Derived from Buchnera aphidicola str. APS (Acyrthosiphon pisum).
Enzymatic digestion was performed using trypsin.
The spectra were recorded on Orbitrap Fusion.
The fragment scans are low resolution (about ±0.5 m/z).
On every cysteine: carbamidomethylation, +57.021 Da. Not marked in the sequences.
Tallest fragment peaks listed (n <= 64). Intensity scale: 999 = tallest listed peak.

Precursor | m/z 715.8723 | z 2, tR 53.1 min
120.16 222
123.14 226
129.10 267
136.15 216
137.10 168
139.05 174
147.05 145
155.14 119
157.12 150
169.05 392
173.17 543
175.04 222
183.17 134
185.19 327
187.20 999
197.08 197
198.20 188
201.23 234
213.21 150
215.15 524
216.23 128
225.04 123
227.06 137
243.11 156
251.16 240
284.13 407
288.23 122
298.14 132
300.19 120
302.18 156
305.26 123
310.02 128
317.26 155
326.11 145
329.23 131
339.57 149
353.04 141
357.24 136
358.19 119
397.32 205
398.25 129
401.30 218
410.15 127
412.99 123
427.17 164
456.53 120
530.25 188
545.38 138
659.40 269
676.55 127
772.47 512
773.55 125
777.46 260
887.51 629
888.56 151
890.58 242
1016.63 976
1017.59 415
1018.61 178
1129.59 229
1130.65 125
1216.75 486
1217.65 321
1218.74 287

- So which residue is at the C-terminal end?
  R, that is, arginine.

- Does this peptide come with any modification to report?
  No modification to report.

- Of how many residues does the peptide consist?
  Number of residues: 12.

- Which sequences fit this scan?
  DVSLEDIEEIIR (confidence 99%)

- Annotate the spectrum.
  157.12 [y1-H2O], 175.04 [y1], 187.20 [a2], 197.08 [b2-H2O], 215.15 [b2], 284.13 [b3-H2O], 288.23 [y2], 302.18 [b3], 397.32 [b4-H2O], 401.30 [y3], 530.25 [y4], 659.40 [y5], 772.47 [y6], 773.55 [y6 13C], 887.51 [y7], 888.56 [y7 13C], 1016.63 [y8], 1017.59 [y8 13C], 1129.59 [y9], 1130.65 [y9 13C], 1216.75 [y10], 1217.65 [y10 13C]

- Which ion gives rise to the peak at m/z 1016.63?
  The m/z 1016.63 peak is y8, meaning the last 8 residues (EDIEEIIR), charge 1+.

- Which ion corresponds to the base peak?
  m/z 187.20 is assigned as a2, that is, the first 2 residues (DV), charge 1+, minus CO.